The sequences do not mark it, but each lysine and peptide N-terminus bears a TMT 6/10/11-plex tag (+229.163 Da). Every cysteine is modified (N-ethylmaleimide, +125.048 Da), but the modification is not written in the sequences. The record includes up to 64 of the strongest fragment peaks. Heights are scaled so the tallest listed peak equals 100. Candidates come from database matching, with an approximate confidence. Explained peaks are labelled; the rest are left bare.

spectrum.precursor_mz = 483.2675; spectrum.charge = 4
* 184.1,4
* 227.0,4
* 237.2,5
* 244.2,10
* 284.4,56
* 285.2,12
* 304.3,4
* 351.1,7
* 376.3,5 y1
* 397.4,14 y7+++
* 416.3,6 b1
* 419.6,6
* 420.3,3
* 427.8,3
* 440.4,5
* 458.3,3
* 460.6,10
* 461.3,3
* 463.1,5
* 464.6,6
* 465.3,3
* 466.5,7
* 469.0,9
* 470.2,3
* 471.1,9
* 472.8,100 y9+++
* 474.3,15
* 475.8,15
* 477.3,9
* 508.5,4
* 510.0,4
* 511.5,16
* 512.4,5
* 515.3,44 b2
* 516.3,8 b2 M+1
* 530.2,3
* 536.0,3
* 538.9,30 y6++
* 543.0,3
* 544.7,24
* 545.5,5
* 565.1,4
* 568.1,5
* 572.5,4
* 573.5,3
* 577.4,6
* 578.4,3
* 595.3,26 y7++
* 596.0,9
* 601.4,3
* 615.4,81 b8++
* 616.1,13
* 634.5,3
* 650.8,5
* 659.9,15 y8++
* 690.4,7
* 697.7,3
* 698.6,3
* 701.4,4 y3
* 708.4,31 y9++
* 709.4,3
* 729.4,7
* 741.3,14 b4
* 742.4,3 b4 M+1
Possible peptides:
1. WVPEITHHCPK - 99%
Formula: C84[13C]8H138N20[15N]2O21S
Precursor error: +3.7 ppm
Intensity explained: 51%
Cleavages seen: 7 of 10
Measured neutral mass: 1929.041 Da

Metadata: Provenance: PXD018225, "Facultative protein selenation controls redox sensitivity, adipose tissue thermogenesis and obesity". Material from Mus musculus was analysed. The study developed a mass spectrometric method to detect selenium incorporated into proteins in place of sulfur, focusing on thermogenic adipose tissue in mice. It examined facultative selenocysteine incorporation at cysteine sites such as UCP1 C253 and the effect of dietary selenium supplementation. The peptides result from digestion with trypsin. Fragment spectra were generated by CID and measured on LTQ Orbitrap Velos. MS2 resolution: low (0.5 m/z tolerance).